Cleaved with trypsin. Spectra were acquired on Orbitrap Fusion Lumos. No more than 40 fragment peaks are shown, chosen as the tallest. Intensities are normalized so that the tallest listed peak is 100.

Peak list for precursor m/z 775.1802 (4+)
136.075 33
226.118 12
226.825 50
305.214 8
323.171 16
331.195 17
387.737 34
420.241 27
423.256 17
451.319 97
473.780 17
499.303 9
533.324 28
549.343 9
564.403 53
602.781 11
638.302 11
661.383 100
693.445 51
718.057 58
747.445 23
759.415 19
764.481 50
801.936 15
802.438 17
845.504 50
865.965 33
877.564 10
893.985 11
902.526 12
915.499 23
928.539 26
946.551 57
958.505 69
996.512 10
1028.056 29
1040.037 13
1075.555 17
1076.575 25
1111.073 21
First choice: (tmtpro)-DIQLATPPQVGAPATEYAALAELK(tmtpro) + a sodium ion in place of a proton (+21.982 Da) (site open) (90%)
Observed mass: 3096.692 Da
Assigned peaks: 661.383 [b3]; 451.319 [y1]; 946.551 [b6]; 564.403 [y2]; 693.445 [y3]; 764.481 [y4]; 845.504 [b5]; 136.075 [imm. Y]; 865.965 [y14 2+]; 1028.056 [y17 2+]; 533.324 [b2]; 420.241 [b1]; 928.539 [b6-H2O]; 1076.575 [y18 2+]; 915.499 [y15 2+]; 802.438 [y12 2+ isotope]; 323.171 [internal-PPQ]; 801.936 [y12 2+]; 226.118 [internal-PQ]; 877.564 [y5]; 305.214 [intact tag]